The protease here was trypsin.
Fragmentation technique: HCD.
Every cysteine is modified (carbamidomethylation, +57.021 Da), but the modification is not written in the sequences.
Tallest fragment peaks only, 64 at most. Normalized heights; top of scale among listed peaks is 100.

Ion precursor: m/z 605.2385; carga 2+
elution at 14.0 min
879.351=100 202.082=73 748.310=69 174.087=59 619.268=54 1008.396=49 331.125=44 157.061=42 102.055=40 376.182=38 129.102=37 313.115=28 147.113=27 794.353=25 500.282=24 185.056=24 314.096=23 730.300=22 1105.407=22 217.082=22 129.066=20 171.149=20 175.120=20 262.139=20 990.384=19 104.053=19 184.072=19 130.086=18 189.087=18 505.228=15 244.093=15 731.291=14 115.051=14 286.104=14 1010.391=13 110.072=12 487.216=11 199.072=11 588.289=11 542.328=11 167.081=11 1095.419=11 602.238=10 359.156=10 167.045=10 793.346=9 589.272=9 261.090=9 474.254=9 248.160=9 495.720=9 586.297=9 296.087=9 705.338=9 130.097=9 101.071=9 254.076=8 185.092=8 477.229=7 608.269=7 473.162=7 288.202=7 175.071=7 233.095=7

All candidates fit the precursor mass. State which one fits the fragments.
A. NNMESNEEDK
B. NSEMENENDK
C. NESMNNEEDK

The answer is B.

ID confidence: 0.99
Explained peaks: Imm-E (102.055) | Imm-M (104.053) | y1-H2O (129.102) | y1-NH3 (130.086) | y1 (147.113) | a2 (174.087) | b2-H2O (184.072) | b2-NH3 (185.056) | int SE-CO (189.087) | int SE-H2O (199.072) | b2 (202.082) | int SE (217.082) | int EM-CO (233.095) | int EN (244.093) | int EM (261.090) | y2 (262.139) | b3-H2O (313.115) | b3-NH3 (314.096) | b3 (331.125) | y3-NH3 (359.156) | y3 (376.182) | int NEND (473.162) | y4-H2O (487.216) | y4 (505.228) | y5-NH3 (602.238) | y5 (619.268) | y6-H2O (730.300) | y6-NH3 (731.291) | y6 (748.310) | y7 (879.351) | y8-H2O (990.384) | y8 (1008.396) | y9 (1095.419)